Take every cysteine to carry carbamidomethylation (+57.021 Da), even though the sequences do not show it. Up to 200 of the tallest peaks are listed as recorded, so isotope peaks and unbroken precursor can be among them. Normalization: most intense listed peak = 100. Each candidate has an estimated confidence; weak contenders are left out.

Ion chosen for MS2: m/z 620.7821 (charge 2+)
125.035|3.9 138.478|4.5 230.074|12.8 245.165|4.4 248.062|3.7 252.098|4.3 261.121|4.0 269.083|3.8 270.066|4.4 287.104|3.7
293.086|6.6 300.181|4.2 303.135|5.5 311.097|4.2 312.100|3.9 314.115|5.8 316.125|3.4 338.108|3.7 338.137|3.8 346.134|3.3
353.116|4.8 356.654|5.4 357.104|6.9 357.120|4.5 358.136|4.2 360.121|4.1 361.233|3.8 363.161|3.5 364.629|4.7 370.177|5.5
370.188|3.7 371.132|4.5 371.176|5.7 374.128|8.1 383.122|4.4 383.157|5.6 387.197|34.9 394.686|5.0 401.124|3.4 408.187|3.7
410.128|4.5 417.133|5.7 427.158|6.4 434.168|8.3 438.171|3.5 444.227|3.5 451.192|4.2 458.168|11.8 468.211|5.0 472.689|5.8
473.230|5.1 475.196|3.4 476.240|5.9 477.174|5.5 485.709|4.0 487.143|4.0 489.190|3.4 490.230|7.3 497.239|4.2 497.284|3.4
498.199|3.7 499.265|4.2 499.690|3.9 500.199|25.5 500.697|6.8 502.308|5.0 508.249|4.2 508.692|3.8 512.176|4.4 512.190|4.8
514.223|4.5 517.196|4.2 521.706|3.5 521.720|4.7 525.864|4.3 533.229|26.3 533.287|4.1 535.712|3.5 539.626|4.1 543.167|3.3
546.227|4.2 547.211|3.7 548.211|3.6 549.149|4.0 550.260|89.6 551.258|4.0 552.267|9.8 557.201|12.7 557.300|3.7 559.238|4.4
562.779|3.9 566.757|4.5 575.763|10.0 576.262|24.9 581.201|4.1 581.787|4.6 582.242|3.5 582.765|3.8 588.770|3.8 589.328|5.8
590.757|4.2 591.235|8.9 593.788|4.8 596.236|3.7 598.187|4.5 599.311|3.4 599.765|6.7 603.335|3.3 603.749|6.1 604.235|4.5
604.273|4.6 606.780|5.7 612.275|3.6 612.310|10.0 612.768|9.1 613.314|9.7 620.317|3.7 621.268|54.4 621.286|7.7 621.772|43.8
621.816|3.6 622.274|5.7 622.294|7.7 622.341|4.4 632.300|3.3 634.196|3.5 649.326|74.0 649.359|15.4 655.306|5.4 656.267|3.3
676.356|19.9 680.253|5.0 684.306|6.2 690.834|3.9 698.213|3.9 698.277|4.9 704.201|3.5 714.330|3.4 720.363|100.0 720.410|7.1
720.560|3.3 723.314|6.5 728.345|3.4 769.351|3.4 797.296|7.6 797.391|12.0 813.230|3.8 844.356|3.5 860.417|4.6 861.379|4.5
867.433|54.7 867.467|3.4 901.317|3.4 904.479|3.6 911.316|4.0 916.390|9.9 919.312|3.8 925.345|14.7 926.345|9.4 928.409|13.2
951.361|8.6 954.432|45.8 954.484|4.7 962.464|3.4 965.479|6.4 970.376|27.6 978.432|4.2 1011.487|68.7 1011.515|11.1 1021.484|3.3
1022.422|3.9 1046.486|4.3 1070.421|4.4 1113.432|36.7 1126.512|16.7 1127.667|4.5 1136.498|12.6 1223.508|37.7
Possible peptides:
1. NDGSFAVYPDR (99%)
Elemental formula: C54H77N15O19
Calculated mass: 1239.5520 Da
Bonds covered: 7 of 10
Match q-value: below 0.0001
Source protein: Complement C3-like (LOC116042833, A0A8C9X3F2)
Residues: 1061-1071
Residues the ladder does not order: G3-S4, P9-R11
Assignments: 387.197 y3, 550.260 y4, 649.326 y5, 720.363 y6, 867.433 y7, 1011.487 y9, 1126.512 y10, 230.074 b2, 374.128 b4, 533.229 y4-NH3, 632.300 y5-NH3, 497.239 y9-H2O^2, 269.083 b3-H2O, 357.104 b4-NH3, 346.134 a4, 261.121 YP internal

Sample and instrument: Cleaved with trypsin. Data acquired on timsTOF Pro.